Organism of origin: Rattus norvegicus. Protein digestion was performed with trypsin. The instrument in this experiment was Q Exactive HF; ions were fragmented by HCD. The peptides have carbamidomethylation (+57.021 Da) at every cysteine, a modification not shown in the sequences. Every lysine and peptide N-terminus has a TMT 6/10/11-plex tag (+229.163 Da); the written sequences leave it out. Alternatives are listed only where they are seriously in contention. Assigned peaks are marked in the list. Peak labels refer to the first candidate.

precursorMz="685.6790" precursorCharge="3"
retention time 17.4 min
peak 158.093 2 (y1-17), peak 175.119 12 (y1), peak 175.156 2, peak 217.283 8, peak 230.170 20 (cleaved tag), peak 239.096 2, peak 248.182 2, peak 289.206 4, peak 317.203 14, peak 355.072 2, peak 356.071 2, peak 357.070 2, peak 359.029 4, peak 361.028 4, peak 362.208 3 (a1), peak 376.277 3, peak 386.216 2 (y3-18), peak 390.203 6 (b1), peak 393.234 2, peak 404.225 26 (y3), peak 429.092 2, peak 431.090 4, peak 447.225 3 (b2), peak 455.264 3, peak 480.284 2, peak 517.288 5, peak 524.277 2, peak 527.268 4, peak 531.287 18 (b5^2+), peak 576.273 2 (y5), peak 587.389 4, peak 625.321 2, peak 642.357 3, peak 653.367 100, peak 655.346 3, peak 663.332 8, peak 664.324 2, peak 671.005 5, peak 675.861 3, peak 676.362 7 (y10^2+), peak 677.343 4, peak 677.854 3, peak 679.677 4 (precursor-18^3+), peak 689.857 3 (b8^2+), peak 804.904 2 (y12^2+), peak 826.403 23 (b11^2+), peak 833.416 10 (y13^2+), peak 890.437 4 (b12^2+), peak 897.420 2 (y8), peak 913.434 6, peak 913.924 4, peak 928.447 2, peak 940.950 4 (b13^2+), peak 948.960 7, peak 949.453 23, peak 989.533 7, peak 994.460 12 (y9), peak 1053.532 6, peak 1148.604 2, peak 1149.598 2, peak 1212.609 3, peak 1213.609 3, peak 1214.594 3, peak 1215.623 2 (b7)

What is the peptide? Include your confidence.
CGPCKPGYTGDQTR 0.99

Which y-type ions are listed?
y1, y3, y5, y8, y9, y10, y12 and y13.

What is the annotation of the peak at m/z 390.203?
The identity of the m/z 390.203 peak is b1: the first residue (C), charge 1+.

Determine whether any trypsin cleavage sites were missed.
None present.